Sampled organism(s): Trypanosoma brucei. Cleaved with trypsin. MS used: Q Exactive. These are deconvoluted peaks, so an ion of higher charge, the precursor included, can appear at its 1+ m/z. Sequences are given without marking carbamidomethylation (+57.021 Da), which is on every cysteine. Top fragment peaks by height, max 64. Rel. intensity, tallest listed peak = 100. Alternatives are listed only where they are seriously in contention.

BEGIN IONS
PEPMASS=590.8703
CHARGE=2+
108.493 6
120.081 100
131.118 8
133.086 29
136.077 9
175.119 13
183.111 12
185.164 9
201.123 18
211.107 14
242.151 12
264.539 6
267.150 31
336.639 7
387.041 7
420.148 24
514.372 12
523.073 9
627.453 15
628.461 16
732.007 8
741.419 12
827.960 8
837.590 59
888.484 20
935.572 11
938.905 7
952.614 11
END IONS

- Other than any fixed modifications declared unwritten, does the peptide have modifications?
  No, none to report.

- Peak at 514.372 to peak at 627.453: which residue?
  The step is 113.081; leucine or isoleucine (L/I) has residue mass 113.084 and matches it.

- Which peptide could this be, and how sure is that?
  EVDPLLLLLR
Estimated confidence: firm
Alternatives: none found

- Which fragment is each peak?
  y1	175.119
y4	514.372
y5	627.453
y7	837.590
y8	952.614
b2-H2O	211.107
a2	201.123